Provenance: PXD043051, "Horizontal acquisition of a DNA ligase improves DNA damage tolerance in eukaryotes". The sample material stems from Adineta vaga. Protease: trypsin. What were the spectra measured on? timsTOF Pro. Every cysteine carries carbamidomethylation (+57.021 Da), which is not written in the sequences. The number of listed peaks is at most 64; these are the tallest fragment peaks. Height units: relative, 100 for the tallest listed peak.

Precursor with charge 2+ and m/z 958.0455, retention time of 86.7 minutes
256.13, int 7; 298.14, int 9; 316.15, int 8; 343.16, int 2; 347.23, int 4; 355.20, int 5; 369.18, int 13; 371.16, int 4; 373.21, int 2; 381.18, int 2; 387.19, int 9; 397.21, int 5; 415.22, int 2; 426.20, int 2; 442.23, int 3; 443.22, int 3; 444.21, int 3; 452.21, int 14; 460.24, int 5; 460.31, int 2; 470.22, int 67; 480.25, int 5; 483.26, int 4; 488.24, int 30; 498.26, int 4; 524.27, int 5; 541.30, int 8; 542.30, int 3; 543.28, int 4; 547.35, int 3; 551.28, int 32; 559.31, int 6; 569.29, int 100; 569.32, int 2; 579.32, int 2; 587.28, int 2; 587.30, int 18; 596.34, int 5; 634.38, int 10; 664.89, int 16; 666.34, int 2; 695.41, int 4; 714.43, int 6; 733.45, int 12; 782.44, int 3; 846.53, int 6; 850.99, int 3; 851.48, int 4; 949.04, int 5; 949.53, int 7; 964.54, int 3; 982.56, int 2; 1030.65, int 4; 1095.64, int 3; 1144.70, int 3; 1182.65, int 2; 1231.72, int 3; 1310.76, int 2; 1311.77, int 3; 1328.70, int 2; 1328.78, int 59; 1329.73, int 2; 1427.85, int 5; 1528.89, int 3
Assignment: DVTATVPSNALIVSSILSK
Assignment confidence: 0.99
PTMs: none
Elemental formula: C84H147N21O29
Monoisotopic mass: 1914.0674 Da
Precursor mass error: +4.7 ppm
Intensity explained: 76%
Observed mass: 1914.076 Da
Stretches of unproven order: D1-V2, A10-L11, L17-K19
Peak annotations:
256.13, int 7 ?; 298.14, int 9 b3-H2O; 316.15, int 8 b3; 343.16, int 2 ?; 347.23, int 4 y3; 355.20, int 5 ?; 369.18, int 13 b4-H2O; 371.16, int 4 ?; 373.21, int 2 VTAT internal; 381.18, int 2 ?; 387.19, int 9 b4; 397.21, int 5 ?; 415.22, int 2 ?; 426.20, int 2 ?; 442.23, int 3 ?; 443.22, int 3 ?; 444.21, int 3 ?; 452.21, int 14 ?; 460.24, int 5 a5; 460.31, int 2 y4; 470.22, int 67 b5-H2O; 480.25, int 5 ?; 483.26, int 4 PSNAL internal; 488.24, int 30 b5; 498.26, int 4 ?; 524.27, int 5 ?; 541.30, int 8 ?; 542.30, int 3 ?; 543.28, int 4 ?; 547.35, int 3 y5; 551.28, int 32 ?; 559.31, int 6 a6; 569.29, int 100 b6-H2O; 569.32, int 2 ?; 579.32, int 2 ?; 587.28, int 2 ?; 587.30, int 18 b6; 596.34, int 5 PSNALI internal; 634.38, int 10 y6; 664.89, int 16 y13 2+; 666.34, int 2 b7-H2O; 695.41, int 4 ?; 714.43, int 6 y14 2+; 733.45, int 12 y7; 782.44, int 3 ?; 846.53, int 6 y8; 850.99, int 3 y17 2+; 851.48, int 4 y17 2+ iso1; 949.04, int 5 p-H2O 2+; 949.53, int 7 p-NH3 2+; 964.54, int 3 ?; 982.56, int 2 ?; 1030.65, int 4 y10; 1095.64, int 3 ?; 1144.70, int 3 y11; 1182.65, int 2 b12; 1231.72, int 3 y12; 1310.76, int 2 y13-H2O; 1311.77, int 3 y13-NH3; 1328.70, int 2 ?; 1328.78, int 59 y13; 1329.73, int 2 ?; 1427.85, int 5 y14; 1528.89, int 3 y15